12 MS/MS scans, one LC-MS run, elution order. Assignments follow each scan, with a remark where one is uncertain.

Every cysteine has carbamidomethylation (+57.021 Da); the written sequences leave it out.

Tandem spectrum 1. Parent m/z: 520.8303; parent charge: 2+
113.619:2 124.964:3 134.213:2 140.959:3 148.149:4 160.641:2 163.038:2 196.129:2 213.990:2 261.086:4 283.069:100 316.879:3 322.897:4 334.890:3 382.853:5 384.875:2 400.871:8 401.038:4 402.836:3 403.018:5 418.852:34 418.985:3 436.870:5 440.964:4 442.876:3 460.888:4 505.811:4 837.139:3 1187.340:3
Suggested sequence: unassigned

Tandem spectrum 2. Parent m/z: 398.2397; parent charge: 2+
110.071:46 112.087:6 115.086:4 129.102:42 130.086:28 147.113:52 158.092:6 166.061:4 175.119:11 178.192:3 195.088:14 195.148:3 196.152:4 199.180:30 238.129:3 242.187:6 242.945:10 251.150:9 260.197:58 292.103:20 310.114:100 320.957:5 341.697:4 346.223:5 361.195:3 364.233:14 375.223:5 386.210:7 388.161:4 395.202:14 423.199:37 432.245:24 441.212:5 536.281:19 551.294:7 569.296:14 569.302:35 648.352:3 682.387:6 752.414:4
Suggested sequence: LIHGDIK 0.45; IIHGDIK 0.45; LLHGDIK 0.05
Mass alone cannot separate the I and L versions.
Fragment matches, assuming the first: immonium H = 110.071 | y1-H2O = 129.102 | y1-NH3 = 130.086 | y1 = 147.113 | int HG = 195.088 | a2 = 199.180 | y2-H2O = 242.187 | int IH = 251.150 | y2 = 260.197 | int HGD = 310.114 | y6++ = 341.697 | b3-H2O = 346.223 | b3 = 364.233 | y3 = 375.223 | int IHGD = 423.199 | y4 = 432.245 | b5 = 536.281 | y5-H2O = 551.294 | y5 = 569.302 | y6 = 682.387

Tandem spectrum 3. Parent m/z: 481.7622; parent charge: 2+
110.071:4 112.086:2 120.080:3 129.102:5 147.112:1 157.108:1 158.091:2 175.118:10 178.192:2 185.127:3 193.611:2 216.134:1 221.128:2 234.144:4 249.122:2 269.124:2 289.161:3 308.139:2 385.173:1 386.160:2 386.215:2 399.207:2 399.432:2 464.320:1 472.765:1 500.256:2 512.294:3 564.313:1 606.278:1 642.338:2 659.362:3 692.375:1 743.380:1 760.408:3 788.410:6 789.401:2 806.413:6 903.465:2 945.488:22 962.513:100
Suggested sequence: RNQLFER 0.99
Precursor mass error: +0.5 ppm | Matched intensity: 67%
Fragment matches: immonium R-NH3 = 112.086 | immonium F = 120.080 | y1-H2O = 157.108 | y1-NH3 = 158.091 | y1 = 175.118 | b3 = 399.207 | b4 = 512.294 | y4 = 564.313 | b5-NH3 = 642.338 | b5 = 659.362 | y5 = 692.375 | a6 = 760.408 | b6 = 788.410 | y6 = 806.413 | p = 962.513

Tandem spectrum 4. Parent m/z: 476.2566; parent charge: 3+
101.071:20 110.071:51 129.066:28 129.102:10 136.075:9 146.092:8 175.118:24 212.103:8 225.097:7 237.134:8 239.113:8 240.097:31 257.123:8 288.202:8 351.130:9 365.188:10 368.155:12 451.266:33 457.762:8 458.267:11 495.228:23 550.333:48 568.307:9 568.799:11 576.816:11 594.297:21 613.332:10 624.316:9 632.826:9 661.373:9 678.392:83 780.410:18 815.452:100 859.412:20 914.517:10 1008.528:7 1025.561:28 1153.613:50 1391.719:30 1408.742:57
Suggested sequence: QQQQVHQVYIR 0.99
Precursor mass error: +0.2 ppm | Matched intensity: 66%
Fragment matches: a1 = 101.071 | immonium H = 110.071 | immonium Y = 136.075 | y1 = 175.118 | int VH = 237.134 | b2-H2O = 239.113 | b2-NH3 = 240.097 | b2 = 257.123 | y2 = 288.202 | b3-NH3 = 368.155 | y3 = 451.266 | y7++ = 457.762 | b4-H2O = 495.228 | y4 = 550.333 | b5-H2O = 594.297 | y5 = 678.392 | y6 = 815.452 | b7-H2O = 859.412 | y7 = 914.517 | y9-NH3 = 1153.613

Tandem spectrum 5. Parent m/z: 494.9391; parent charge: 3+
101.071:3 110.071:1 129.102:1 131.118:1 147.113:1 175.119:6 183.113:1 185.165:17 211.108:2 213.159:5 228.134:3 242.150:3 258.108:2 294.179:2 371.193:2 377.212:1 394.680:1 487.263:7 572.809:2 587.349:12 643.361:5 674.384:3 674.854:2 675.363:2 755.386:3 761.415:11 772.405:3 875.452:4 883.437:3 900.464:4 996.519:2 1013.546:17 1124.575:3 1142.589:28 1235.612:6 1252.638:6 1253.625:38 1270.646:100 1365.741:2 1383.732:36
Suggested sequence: VLQELQERPSQR 0.99
Precursor mass error: +0.3 ppm | Matched intensity: 82%
Fragment matches: immonium Q = 101.071 | y1 = 175.119 | a2 = 185.165 | b2 = 213.159 | int LQ = 242.150 | int QE = 258.108 | int LQE = 371.193 | y4 = 487.263 | y5 = 643.361 | y6 = 772.405 | y7-NH3 = 883.437 | y7 = 900.464 | y8-NH3 = 996.519 | y8 = 1013.546 | y9-H2O = 1124.575 | y9 = 1142.589 | y10-H2O = 1252.638 | y10-NH3 = 1253.625 | y10 = 1270.646 | y11 = 1383.732

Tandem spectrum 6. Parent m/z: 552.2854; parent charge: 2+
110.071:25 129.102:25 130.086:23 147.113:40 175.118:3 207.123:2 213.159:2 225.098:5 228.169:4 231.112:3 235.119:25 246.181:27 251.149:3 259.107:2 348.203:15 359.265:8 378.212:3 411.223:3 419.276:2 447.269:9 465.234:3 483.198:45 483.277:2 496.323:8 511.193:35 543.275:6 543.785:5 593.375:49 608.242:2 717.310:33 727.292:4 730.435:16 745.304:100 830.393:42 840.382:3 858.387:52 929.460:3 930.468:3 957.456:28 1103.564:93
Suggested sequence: [Gln->pyro-Glu]-QFDHPHIVK 0.99
Precursor mass error: +0.2 ppm | Matched intensity: 96%
Fragment matches: immonium H = 110.071 | y1-H2O = 129.102 | y1-NH3 = 130.086 | y1 = 147.113 | int HP-CO = 207.123 | int IV = 213.159 | y2-H2O = 228.169 | a2 = 231.112 | int HP = 235.119 | y2 = 246.181 | int HI = 251.149 | b2 = 259.107 | int PHI = 348.203 | y3 = 359.265 | int PHIV = 447.269 | a4 = 483.198 | y4 = 496.323 | b4 = 511.193 | p-H2O++ = 543.275 | y5 = 593.375 | b5 = 608.242 | a6 = 717.310 | b6-H2O = 727.292 | y6 = 730.435 | b6 = 745.304 | a7 = 830.393 | b7-H2O = 840.382 | b7 = 858.387 | a8 = 929.460 | a8 M+1 = 930.468 | b8 = 957.456 | p = 1103.564

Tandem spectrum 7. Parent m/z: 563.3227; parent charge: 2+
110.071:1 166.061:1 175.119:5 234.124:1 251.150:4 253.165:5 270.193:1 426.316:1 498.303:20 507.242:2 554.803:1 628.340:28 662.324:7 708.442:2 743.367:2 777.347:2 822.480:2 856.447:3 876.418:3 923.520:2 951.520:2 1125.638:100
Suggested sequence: LRIDPINER 0.99
Precursor mass error: +0.6 ppm | Matched intensity: 87%
Fragment matches: y1 = 175.119 | b2-NH3 = 253.165 | b2 = 270.193 | b4 = 498.303 | p-NH3++ = 554.803 | y5 = 628.340 | b6 = 708.442 | y6 = 743.367 | b7 = 822.480 | y7 = 856.447 | b8 = 951.520 | p = 1125.638

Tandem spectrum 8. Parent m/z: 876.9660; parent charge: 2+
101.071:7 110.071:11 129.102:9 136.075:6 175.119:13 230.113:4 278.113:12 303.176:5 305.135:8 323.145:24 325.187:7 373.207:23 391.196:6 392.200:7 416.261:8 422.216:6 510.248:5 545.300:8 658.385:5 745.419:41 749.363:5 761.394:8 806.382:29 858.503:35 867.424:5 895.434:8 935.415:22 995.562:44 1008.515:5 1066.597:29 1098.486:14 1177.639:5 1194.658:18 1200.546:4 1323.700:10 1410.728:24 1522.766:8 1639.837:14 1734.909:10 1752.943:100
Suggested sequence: LTQSEQAHLSLELQR 0.99
Precursor mass error: +0.5 ppm | Matched intensity: 51%
Fragment matches: immonium Q = 101.071 | immonium H = 110.071 | y1 = 175.119 | int TQ = 230.113 | y2 = 303.176 | b3-H2O = 325.187 | y3 = 416.261 | y4 = 545.300 | y5 = 658.385 | y6 = 745.419 | y13-NH3++ = 761.394 | y7 = 858.503 | b8 = 895.434 | y8 = 995.562 | b9 = 1008.515 | y9 = 1066.597 | y10-NH3 = 1177.639 | y10 = 1194.658 | y11 = 1323.700 | y12 = 1410.728 | y14 = 1639.837

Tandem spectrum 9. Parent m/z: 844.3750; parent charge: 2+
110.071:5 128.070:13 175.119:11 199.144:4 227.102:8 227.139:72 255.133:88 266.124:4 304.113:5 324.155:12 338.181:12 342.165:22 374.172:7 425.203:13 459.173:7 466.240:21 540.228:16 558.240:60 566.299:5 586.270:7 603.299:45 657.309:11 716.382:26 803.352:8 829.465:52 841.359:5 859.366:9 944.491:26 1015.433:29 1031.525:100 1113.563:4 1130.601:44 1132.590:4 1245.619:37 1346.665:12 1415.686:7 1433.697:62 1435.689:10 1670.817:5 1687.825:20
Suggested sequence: FPELADPDTCYGFR 0.55
Fragment matches: y1 = 175.119 | b3 = 374.172 | y6 = 803.352 | y8 = 1015.433

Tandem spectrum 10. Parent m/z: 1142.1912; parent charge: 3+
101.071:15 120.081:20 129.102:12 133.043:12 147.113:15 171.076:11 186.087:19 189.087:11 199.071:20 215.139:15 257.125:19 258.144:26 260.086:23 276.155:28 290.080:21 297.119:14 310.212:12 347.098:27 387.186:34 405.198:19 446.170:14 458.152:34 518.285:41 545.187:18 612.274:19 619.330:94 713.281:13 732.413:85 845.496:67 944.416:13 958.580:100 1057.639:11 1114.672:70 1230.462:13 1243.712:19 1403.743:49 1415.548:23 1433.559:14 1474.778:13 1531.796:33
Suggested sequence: ESSGDSCVSTHTANFGQQGACEGVLLLTLEEK 0.90
Precursor mass error: -1.2 ppm | Matched intensity: 90%
Fragment matches: immonium Q = 101.071 | immonium F = 120.081 | y1-H2O = 129.102 | immonium C(cam) = 133.043 | y1 = 147.113 | int AN = 186.087 | a2 = 189.087 | b2-H2O = 199.071 | int LT = 215.139 | int QQ = 257.125 | y2-H2O = 258.144 | int SGD = 260.086 | y2 = 276.155 | int CE = 290.080 | y3-H2O = 387.186 | y3 = 405.198 | int CEGV = 446.170 | b5-H2O = 458.152 | y4 = 518.285 | b6-H2O = 545.187 | y5 = 619.330 | y6 = 732.413 | y7 = 845.496 | y8 = 958.580 | y9 = 1057.639 | y10 = 1114.672 | b12-H2O = 1230.462 | y11 = 1243.712 | y12 = 1403.743 | b14-H2O = 1415.548 | b14 = 1433.559 | y13 = 1474.778 | y14 = 1531.796

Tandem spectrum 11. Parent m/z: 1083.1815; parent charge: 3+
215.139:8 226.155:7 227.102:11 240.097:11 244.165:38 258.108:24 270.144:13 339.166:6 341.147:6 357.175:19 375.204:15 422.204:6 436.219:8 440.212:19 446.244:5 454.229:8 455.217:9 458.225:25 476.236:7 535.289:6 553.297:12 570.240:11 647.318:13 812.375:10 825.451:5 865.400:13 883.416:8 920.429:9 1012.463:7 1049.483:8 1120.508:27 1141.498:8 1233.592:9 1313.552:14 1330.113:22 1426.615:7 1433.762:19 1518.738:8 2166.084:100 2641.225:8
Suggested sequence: TSSVTIPELDDNKAEEGDILAECINSAMPK 0.90
Precursor mass error: -1.4 ppm | Matched intensity: 51%
Fragment matches: int TI = 215.139 | y2-H2O = 226.155 | int PE = 227.102 | y2 = 244.165 | b3-H2O = 258.108 | b4-H2O = 357.175 | y3 = 375.204 | y4 = 446.244 | b5-H2O = 458.225 | b5 = 476.236 | int PELDD = 570.240 | y6 = 647.318 | b16++ = 865.400 | y8 = 920.429 | y9 = 1049.483 | y10 = 1120.508 | y11 = 1233.592 | y24++ = 1330.113 | y14 = 1518.738 | y24-H2O = 2641.225

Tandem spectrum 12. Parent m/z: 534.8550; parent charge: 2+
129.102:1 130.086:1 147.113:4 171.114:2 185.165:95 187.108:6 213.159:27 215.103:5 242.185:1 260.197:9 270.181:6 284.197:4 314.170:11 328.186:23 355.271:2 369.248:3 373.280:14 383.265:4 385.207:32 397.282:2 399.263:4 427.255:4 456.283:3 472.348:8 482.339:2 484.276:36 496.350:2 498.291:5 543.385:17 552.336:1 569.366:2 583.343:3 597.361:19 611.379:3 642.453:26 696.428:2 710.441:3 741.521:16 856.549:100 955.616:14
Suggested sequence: LVDVVAVILK 0.99
Precursor mass error: +0.0 ppm | Matched intensity: 88%
Fragment matches: y1-H2O = 129.102 | y1-NH3 = 130.086 | y1 = 147.113 | int VA = 171.114 | a2 = 185.165 | int VD-CO = 187.108 | b2 = 213.159 | int VD = 215.103 | y2-H2O = 242.185 | y2 = 260.197 | int VVA = 270.181 | int AVI = 284.197 | int VDV = 314.170 | b3 = 328.186 | y3-H2O = 355.271 | int VVAV = 369.248 | y3 = 373.280 | int VAVI = 383.265 | int DVVA = 385.207 | int AVIL = 397.282 | b4 = 427.255 | y4 = 472.348 | y5 = 543.385 | a6 = 569.366 | b6 = 597.361 | y6 = 642.453 | b7 = 696.428 | y7 = 741.521 | y8 = 856.549 | y9 = 955.616

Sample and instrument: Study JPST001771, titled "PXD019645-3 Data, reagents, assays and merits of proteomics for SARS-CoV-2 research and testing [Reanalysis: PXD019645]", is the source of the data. Sample conditions: material: cells. The digesting enzyme was trypsin. Measured on Orbitrap Fusion Lumos.